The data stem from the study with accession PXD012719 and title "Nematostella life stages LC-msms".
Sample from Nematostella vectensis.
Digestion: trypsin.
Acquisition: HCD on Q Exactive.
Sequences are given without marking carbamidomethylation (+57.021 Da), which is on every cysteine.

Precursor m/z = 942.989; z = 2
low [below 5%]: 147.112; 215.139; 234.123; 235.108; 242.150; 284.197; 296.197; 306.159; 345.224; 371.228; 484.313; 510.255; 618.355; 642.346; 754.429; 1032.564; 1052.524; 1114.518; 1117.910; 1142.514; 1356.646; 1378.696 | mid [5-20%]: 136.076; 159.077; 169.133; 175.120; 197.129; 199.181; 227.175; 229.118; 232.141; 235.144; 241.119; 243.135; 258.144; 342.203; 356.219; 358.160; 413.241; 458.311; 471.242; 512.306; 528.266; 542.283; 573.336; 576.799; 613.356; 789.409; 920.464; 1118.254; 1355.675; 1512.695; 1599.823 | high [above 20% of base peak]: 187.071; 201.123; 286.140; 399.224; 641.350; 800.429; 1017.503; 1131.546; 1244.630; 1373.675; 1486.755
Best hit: DAVLLEINPMSEDLLGR
Confidence in the match: confident
Modified residues: none | Formula: C81H137N21O28S | Calculated mass: 1883.9663 Da | Share of listed intensity explained: 79% | Cleavages seen: 13 of 16 | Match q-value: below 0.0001 | Protein match: Succinate--CoA ligase [ADP-forming] subunit beta, mitochondrial (NEMVEDRAFT_v1g208385, A7S8F2) | Location: 224-240 | Species: Nematostella vectensis | Precursor neutral mass: 1883.963 Da | Order not shown by the fragments: D1-A2, P9-M10, S11-E12
Identified fragments: a2 = 159.077 | y1 = 175.120 | b2 = 187.071 | LL-CO internal = 199.181 | DL-CO internal = 201.123 | LE-CO internal = 215.139 | LL internal = 227.175 | DL internal = 229.118 | y2 = 232.141 | LE internal = 243.135 | a3 = 258.144 | AVL internal = 284.197 | b3 = 286.140 | DLL internal = 342.203 | y3 = 345.224 | LLE internal = 356.219 | EDL internal = 358.160 | a4 = 371.228 | b4 = 399.224 | y4 = 458.311 | EDLL internal = 471.242 | a5 = 484.313 | b5 = 512.306 | y5 = 573.336 | a6 = 613.356 | b6 = 641.350 | b7 = 754.429 | y7 = 789.409 | y14++ = 800.429 | y9 = 1017.503 | y10-NH3 = 1114.518 | y10 = 1131.546 | y11 = 1244.630 | y12-NH3 = 1356.646 | y12 = 1373.675 | y13 = 1486.755